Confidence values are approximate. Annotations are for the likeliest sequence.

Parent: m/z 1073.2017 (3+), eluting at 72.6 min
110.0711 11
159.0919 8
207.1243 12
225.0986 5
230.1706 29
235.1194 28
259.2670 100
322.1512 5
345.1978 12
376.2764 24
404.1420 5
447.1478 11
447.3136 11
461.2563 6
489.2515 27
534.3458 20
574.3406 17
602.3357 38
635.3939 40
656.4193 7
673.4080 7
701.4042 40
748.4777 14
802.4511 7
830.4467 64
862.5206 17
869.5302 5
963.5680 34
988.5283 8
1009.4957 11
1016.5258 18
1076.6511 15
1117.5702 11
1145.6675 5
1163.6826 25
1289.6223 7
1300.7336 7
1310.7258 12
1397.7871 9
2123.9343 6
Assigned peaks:
| m/z | ion |
|---|---|
| 376.28 | y1+ |
| 447.31 | y2+ |
| 534.35 | y3+ |
| 635.39 | y4+ |
| 748.48 | y5+ |
| 862.52 | y6+ |
| 963.57 | y7+ |
| 1076.65 | y8+ |
| 1163.68 | y9+ |
| 1300.73 | y10+ |
| 1397.79 | y11+ |
| 345.20 | b1+ |
| 489.25 | b3+ |
| 602.34 | b4+ |
| 701.40 | b5+ |
| 830.45 | b6+ |
| 1016.53 | b7+ |
| 1117.57 | b8+ |
| 1289.62 | b10+ |
| 1145.67 | y9-H2O+ |
| 2123.93 | b18-H2O+ |
| 461.26 | a3+ |
| 574.34 | a4+ |
| 673.41 | a5+ |
| 802.45 | a6+ |
| 988.53 | a7+ |
| 207.12 | int. PH-CO |
| 225.10 | int. HS |
| 235.12 | int. PH |
| 322.15 | int. PHS |
| 110.07 | imm H |
| 159.09 | imm W |
| 230.17 | tag ion |
Interpretation: (+229.16)-DGSIVEWTGDEDADTPHSITNITSAK(+229.16) (prob. 0.99)
Mods: a TMT 6/10/11-plex tag on the N-terminus and a TMT 6/10/11-plex tag on K26; Monoisotopic mass: 3216.5828 Da; Mass error: +0.1 ppm; Share of listed intensity explained: 80%

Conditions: Taxonomy: Bacillus subtilis PY79. Experimental condition: strain: PY79; material: mature spores; extract: high pH reversed-phase peptide fraction; fraction: 2. Digest: trypsin. What were the spectra measured on? Orbitrap Fusion.